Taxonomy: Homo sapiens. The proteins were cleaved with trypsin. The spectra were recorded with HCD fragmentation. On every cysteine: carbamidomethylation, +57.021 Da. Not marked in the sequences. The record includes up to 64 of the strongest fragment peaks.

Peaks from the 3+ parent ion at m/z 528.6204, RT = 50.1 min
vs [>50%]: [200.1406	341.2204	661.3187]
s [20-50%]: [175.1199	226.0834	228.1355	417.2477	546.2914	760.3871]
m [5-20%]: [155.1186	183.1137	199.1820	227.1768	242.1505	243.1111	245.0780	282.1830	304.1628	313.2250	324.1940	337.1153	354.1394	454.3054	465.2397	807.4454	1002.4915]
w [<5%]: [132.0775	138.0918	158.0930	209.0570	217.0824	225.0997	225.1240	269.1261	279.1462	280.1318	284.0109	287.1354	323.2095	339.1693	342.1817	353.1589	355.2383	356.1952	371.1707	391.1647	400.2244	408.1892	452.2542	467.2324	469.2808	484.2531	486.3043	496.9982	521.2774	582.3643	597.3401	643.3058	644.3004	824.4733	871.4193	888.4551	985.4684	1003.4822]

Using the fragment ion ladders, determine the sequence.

For precursor m/z 528.6204 and charge 3+: neutral mass 1582.839 Da.

y-ion ladder, read starting at the C-terminus, from H2O plus a proton (19.018):
y1 175.1199: +156.1021 = R
y2 304.1628: +129.0429 = E
y3 417.2477: +113.0849 = L/I
y4 546.2914: +129.0437 = E
y5 661.3187: +115.0273 = D
y6 760.3871: +99.0684 = V
y7 888.4551: +128.0680 = Q
y8 1002.4915: +114.0364 = N
From the final y ion to the full peptide (MH+): 581.36 = an unassigned stretch

Series: b; read from: N-terminus; start: a proton (1.007):
b2 228.1355: +227.1282 = a gap that may be A + R, or L/I + N, or Q + V (this step gives no order)
b3 341.2204: +113.0849 = L/I
b4 454.3054: +113.0850 = L/I
b5 582.3643: +128.0589 = Q
b7 824.4733: +242.1090 = a gap that may be E + L/I, or N + Q (this step gives no order)

The steps fix {227.1282}LLQNQVDELER, where a mass stands for residues that they leave open. Mass does not tell L from I, so L stands for either.

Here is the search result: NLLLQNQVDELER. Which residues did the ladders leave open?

The gap of 227.1282 is NL, calculated 227.127.
Calculated mass 1582.831 Da; observed 1582.839 Da.

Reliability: very high
Peak annotations:
158.09: y(1)-17
175.12: y(1)
199.18: int(LL-28)
200.14: a(2)
217.08: int(DE-28)
227.18: int(LL)
228.14: b(2)
242.15: int(LQ)
243.11: int(QN)
245.08: int(DE)
287.14: y(2)-17
304.16: y(2)
313.23: a(3)
323.21: b(3)-18
324.19: b(3)-17
341.22: b(3)
342.18: int(NQV)
355.24: int(LLQ)
356.20: int(LQN)
371.17: int(QNQ)
400.22: y(3)-17
417.25: y(3)
454.31: b(4)
469.28: int(LLQN)
484.25: int(LQNQ)
546.29: y(4)
582.36: b(5)
643.31: y(5)-18
661.32: y(5)
760.39: y(6)
807.45: b(7)-17
824.47: b(7)
871.42: y(7)-17
888.46: y(7)
985.47: y(8)-17
1002.49: y(8)